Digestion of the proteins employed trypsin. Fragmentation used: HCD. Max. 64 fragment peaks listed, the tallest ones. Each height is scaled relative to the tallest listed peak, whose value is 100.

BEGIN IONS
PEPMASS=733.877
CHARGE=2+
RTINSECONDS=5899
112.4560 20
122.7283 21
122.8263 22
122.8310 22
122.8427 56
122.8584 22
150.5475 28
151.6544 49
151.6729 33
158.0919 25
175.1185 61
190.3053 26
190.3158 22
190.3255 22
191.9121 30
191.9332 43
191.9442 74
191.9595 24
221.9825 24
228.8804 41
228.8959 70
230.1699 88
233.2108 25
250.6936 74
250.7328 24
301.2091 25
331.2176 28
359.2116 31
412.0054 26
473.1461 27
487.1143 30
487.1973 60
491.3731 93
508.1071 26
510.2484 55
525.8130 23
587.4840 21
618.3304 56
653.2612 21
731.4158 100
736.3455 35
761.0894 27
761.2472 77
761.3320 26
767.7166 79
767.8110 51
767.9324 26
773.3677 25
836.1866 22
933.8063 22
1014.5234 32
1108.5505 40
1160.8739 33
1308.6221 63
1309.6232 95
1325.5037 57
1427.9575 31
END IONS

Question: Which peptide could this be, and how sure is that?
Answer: {"(+229.16)-ETTGLPEGFMR": "high"}

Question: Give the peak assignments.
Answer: {"158.0919": "y1-NH3", "175.1185": "y1", "230.1699": "tag ion", "331.2176": "a1", "359.2116": "b1", "510.2484": "y4", "618.3304": "b4", "731.4158": "b5", "736.3455": "y6", "1014.5234": "b8", "1108.5505": "y10"}